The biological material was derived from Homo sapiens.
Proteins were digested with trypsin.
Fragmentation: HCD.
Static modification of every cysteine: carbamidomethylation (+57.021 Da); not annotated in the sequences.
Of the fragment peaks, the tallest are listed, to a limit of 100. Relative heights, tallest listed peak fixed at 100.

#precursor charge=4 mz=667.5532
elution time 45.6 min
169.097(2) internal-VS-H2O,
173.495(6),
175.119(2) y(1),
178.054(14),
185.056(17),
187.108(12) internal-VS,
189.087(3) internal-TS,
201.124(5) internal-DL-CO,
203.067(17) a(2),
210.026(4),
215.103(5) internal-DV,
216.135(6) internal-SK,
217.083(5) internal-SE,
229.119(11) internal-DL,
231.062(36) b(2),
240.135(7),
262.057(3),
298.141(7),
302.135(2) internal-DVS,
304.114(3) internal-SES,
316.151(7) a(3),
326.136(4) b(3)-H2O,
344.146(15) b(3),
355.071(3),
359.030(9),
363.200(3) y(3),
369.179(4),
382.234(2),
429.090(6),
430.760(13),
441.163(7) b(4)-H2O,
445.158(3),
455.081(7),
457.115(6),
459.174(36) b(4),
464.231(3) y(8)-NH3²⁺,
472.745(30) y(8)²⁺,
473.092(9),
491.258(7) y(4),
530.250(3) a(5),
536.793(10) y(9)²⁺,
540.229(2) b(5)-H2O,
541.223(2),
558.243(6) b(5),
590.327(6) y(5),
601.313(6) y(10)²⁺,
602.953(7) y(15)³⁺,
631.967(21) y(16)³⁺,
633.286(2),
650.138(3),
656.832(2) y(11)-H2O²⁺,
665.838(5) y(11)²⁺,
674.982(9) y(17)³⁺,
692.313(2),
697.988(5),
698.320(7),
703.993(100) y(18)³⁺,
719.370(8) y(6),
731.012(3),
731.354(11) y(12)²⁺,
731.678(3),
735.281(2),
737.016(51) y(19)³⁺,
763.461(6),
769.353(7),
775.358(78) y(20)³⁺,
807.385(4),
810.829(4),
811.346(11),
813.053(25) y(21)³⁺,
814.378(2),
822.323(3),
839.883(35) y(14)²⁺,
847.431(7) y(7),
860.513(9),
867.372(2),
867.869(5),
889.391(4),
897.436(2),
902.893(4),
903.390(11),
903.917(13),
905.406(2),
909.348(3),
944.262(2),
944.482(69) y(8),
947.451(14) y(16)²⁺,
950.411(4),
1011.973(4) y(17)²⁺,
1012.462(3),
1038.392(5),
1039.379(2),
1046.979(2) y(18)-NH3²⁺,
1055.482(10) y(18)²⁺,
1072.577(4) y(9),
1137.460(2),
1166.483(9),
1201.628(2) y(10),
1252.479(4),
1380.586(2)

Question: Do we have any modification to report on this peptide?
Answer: Negative.

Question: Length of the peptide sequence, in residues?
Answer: It has 23 residues.

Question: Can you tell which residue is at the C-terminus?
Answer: Arginine (R)

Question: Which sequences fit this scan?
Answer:
  DDLDVSESKGCMEEKPQEVQTSR - confident, 99%

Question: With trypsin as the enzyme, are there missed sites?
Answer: Yes: after K9 (1 in all).